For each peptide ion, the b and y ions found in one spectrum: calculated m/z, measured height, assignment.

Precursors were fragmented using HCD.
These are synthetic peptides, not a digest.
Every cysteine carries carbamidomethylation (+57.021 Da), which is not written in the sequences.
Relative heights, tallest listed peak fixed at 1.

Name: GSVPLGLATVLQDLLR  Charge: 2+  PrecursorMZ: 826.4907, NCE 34
175.119 <0.350> [y1] 244.129 <0.053> [b3] 288.203 <0.052> [y2] 341.182 <0.072> [b4] 401.287 <0.206> [y3] 454.266 <0.031> [b5]
516.314 <0.095> [y4] 644.373 <0.170> [y5] 704.930 <0.065> [y13²⁺] 757.457 <0.389> [y6] 856.525 <0.246> [y7] 957.573 <0.671> [y8]
1028.610 <0.992> [y9] 1141.694 <0.217> [y10] 1198.715 <1.000> [y11] 1311.799 <0.262> [y12] 1408.852 <0.441> [y13]

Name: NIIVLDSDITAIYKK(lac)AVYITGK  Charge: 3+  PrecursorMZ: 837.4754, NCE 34
147.113 <0.375> [y1] 204.134 <0.040> [y2] 228.134 <0.263> [b2] 341.218 <0.173> [b3] 440.287 <0.138> [b4] 581.329 <0.033> [y5]
751.435 <0.517> [y7] 755.430 <0.185> [b7] 880.496 <0.106> [b15²⁺] 951.551 <0.201> [y8] 983.541 <0.024> [b9] 1085.604 <0.052> [y19²⁺]
1198.688 <0.039> [y21²⁺] 1559.868 <1.000> [b14] 1759.984 <0.201> [b15]

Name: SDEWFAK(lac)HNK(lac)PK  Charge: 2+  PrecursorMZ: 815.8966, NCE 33
147.113 <0.694> [y1] 203.066 <0.638> [b2] 244.166 <0.966> [y2] 332.109 <1.000> [b3] 444.282 <0.483> [y3] 483.772 <0.150> [y7²⁺]
518.188 <0.325> [b4] 557.306 <0.185> [y8²⁺] 558.325 <0.372> [y4] 650.346 <0.212> [y9²⁺] 665.257 <0.109> [b5] 695.383 <0.938> [y5]
714.867 <0.064> [y10²⁺] 736.294 <0.094> [b6] 895.500 <0.562> [y6] 966.537 <0.945> [y7] 1073.469 <0.111> [b8] 1113.605 <0.877> [y8]
1187.512 <0.125> [b9] 1299.684 <0.122> [y9] 1387.628 <0.200> [b10]

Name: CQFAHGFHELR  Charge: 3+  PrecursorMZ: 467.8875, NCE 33
175.119 <0.392> [y1] 277.656 <0.343> [y4²⁺] 288.203 <0.517> [y2] 289.096 <0.210> [b2] 322.634 <0.031> [b5²⁺] 351.145 <0.027> [b6²⁺]
351.190 <0.025> [y5²⁺] 379.701 <0.131> [y6²⁺] 417.246 <0.344> [y3] 436.165 <0.082> [b3] 448.230 <0.727> [y7²⁺] 483.749 <0.169> [y8²⁺]
554.305 <0.348> [y4] 557.283 <0.193> [y9²⁺] 701.373 <0.219> [y5] 758.394 <1.000> [y6] 895.453 <0.173> [y7] 966.490 <0.054> [y8]

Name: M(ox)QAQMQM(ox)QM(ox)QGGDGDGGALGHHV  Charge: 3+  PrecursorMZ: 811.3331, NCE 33
255.145 <0.571> [y2] 276.101 <1.000> [b2] 347.138 <0.550> [b3] 374.198 <0.071> [y8²⁺] 392.204 <0.224> [y3] 449.226 <0.441> [y4]
475.197 <0.366> [b4] 546.247 <0.033> [y12²⁺] 562.310 <0.277> [y5] 574.758 <0.059> [y13²⁺] 606.237 <0.321> [b5] 633.347 <0.086> [y6]
690.368 <0.138> [y7] 712.305 <0.042> [y15²⁺] 734.296 <0.228> [b6] 747.390 <0.687> [y8] 849.852 <0.066> [y17²⁺] 862.417 <0.110> [y9]
881.331 <0.149> [b7] 919.438 <0.565> [y10] 979.401 <0.056> [y19²⁺] 1009.390 <0.117> [b8] 1034.465 <0.220> [y11] 1078.949 <0.041> [y21²⁺]
1091.486 <0.333> [y12] 1148.508 <0.879> [y13] 1276.567 <0.109> [y14] 1423.602 <0.092> [y15]

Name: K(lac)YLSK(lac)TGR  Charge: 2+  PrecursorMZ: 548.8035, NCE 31
175.119 <0.136> [y1] 232.140 <0.021> [y2] 333.188 <0.130> [y3] 364.187 <0.247> [b2] 367.214 <0.004> [y6²⁺] 477.271 <0.202> [b3]
533.304 <0.108> [y4] 564.303 <0.062> [b4] 620.336 <0.607> [y5] 733.420 <1.000> [y6] 764.419 <0.020> [b5] 896.484 <0.248> [y7]

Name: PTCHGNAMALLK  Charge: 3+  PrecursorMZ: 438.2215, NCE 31
147.113 <1.000> [y1] 187.144 <0.121> [y3²⁺] 199.108 <0.030> [b2] 248.602 <0.062> [b4²⁺] 260.197 <0.329> [y2] 277.113 <0.053> [b5²⁺]
334.134 <0.067> [b6²⁺] 369.653 <0.079> [b7²⁺] 373.281 <0.062> [y3] 435.173 <0.100> [b8²⁺] 444.318 <0.110> [y4] 470.692 <0.078> [b9²⁺]
477.763 <0.081> [y9²⁺] 496.197 <0.015> [b4] 553.219 <0.016> [b5] 557.778 <0.023> [y10²⁺] 575.359 <0.098> [y5] 646.396 <0.473> [y6]
667.262 <0.010> [b6] 738.299 <0.038> [b7] 760.439 <0.003> [y7] 817.460 <0.055> [y8] 940.376 <0.082> [b9] 1053.460 <0.046> [b10]

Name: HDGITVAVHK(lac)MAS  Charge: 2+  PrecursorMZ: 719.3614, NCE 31
177.087 <0.038> [y2] 253.093 <0.811> [b2] 308.127 <0.018> [y3] 310.115 <0.164> [b3] 397.214 <0.038> [b8²⁺] 423.199 <0.166> [b4]
465.743 <0.085> [b9²⁺] 508.244 <0.124> [y4] 524.246 <0.079> [b5] 565.801 <1.000> [b10²⁺] 593.318 <0.009> [y11²⁺] 623.315 <0.172> [b6]
631.322 <0.291> [b11²⁺] 645.302 <0.136> [y5] 666.840 <0.139> [b12²⁺] 694.352 <0.134> [b7] 793.420 <0.235> [b8] 815.408 <0.038> [y7]
914.476 <0.068> [y8] 930.479 <0.174> [b9] 1015.524 <0.089> [y9] 1130.595 <0.038> [b10] 1185.630 <0.025> [y11] 1300.657 <0.027> [y12]
1332.673 <0.011> [b12]

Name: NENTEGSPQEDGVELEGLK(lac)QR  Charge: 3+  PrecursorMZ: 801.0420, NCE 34
175.119 <0.435> [y1] 244.093 <0.252> [b2] 303.178 <0.232> [y2] 358.136 <0.052> [b3] 459.183 <0.059> [b4] 503.294 <0.323> [y3]
616.378 <0.139> [y4] 673.399 <1.000> [y5] 732.279 <0.087> [b7] 802.442 <0.656> [y6] 835.423 <0.045> [y14²⁺] 915.526 <0.440> [y7]
1022.495 <0.130> [y18²⁺] 1044.568 <0.687> [y8] 1143.637 <0.043> [y9] 1200.658 <0.150> [y10] 1258.482 <0.089> [b12] 1315.685 <0.103> [y11]
1444.728 <0.062> [y12]

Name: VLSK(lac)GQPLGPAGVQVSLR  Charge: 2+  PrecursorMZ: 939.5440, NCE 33
175.119 <0.030> [y1] 213.160 <0.050> [b2] 288.203 <0.009> [y2] 300.192 <0.011> [b3] 375.235 <0.056> [y3] 463.775 <0.011> [y9²⁺]
474.303 <0.026> [y4] 492.285 <0.019> [y10²⁺] 500.308 <0.016> [b4] 548.827 <0.003> [y11²⁺] 557.329 <0.012> [b5] 597.354 <0.046> [y12²⁺]
602.362 <0.046> [y5] 685.388 <0.035> [b6] 701.430 <0.019> [y6] 758.452 <0.062> [y7] 782.441 <0.008> [b7] 829.489 <0.021> [y8]
895.525 <0.008> [b8] 926.542 <0.182> [y9] 952.546 <0.009> [b9] 983.563 <0.318> [y10] 1096.647 <0.055> [y11] 1177.658 <0.014> [b12]
1193.700 <1.000> [y12] 1321.759 <0.040> [y13] 1378.780 <0.209> [y14] 1578.896 <0.014> [y15] 1665.928 <0.026> [y16]

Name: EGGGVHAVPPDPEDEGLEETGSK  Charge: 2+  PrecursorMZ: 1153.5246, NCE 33
537.242 <0.184> [b6] 608.279 <1.000> [b7] 707.347 <0.775> [b8] 1290.570 <0.369> [y12] 1599.702 <0.223> [y15]

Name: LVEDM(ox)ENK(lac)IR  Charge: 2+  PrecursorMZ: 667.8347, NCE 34
175.119 <0.627> [y1] 213.160 <0.700> [b2] 288.203 <0.424> [y2] 342.202 <0.050> [b3] 439.724 <0.068> [y6²⁺] 457.229 <0.051> [b4]
488.319 <0.250> [y3] 497.237 <0.029> [y7²⁺] 602.362 <0.518> [y4] 604.265 <0.015> [b5] 611.293 <0.011> [y9²⁺] 731.405 <0.496> [y5]
878.440 <0.311> [y6] 993.467 <0.497> [y7] 1122.510 <1.000> [y8] 1221.578 <0.073> [y9]

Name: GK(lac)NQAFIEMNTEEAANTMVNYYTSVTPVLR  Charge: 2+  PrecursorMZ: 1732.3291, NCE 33
175.119 <0.391> [y1] 258.145 <0.473> [b2] 288.203 <0.217> [y2] 372.188 <0.158> [b3] 484.324 <1.000> [y4] 500.246 <0.241> [b4]
571.283 <0.322> [b5] 585.372 <0.814> [y5] 718.352 <0.295> [b6] 771.472 <0.518> [y7] 872.520 <0.614> [y8] 1035.583 <0.492> [y9]
1198.647 <0.209> [y10] 1312.690 <0.632> [y11] 1411.758 <0.313> [y12] 1757.889 <0.264> [y15] 1899.963 <0.168> [y17]

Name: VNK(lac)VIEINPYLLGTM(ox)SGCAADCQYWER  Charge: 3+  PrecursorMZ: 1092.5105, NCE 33
175.119 <0.333> [y1] 214.119 <0.071> [b2] 304.162 <0.218> [y2] 414.235 <1.000> [b3] 434.761 <0.024> [b7²⁺] 490.241 <0.270> [y3]
491.782 <0.027> [b8²⁺] 513.303 <0.241> [b4] 626.387 <0.125> [b5] 653.304 <0.165> [y4] 678.382 <0.021> [b11²⁺] 755.430 <0.131> [b6]
781.363 <0.086> [y5] 868.514 <0.076> [b7] 982.557 <0.135> [b8] 1242.673 <0.021> [b10]